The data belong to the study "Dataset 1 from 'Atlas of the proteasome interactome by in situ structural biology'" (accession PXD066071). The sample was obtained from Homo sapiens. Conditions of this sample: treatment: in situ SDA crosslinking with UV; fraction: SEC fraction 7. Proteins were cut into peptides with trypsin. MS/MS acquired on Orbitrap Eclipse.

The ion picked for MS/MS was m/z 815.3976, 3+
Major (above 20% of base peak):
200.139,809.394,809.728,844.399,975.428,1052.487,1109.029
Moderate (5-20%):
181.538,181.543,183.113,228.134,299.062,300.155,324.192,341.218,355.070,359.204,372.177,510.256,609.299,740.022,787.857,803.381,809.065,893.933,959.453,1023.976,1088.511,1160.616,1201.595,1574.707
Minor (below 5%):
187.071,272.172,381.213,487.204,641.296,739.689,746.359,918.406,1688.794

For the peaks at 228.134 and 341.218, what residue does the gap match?
The match is leucine or isoleucine (L/I): gap 113.084, residue mass 113.084.

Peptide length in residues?
22 amino acid residues.

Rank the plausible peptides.
QVLGQ[+0.9840]MVIDEELLGDGHSYSPR, probability 99%

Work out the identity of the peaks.
int GQ[+0.9840] 187.07
a_2 200.14
b_2 228.13
y_2 272.17
int LGQ[+0.9840] 300.16
b_3-NH3 324.19
b_3 341.22
y_3 359.20
int EEL 372.18
b_4-NH3 381.21
int IDEE 487.20
b_5-NH3 510.26
y_5 609.30
b_6-NH3 641.30
y_20^3 739.69
y_20^3 isotope 740.02
y_6 746.36
y_14^2 787.86
y_7 803.38
precursor-H2O^3 809.39
precursor-NH3^3 809.73
y_15^2 844.40
y_16^2 893.93
y_8 918.41
y_17^2 959.45
y_9 975.43
y_18^2 1023.98
y_19^2 1052.49
y_10 1088.51
y_20^2 1109.03
y_11 1201.60
y_14 1574.71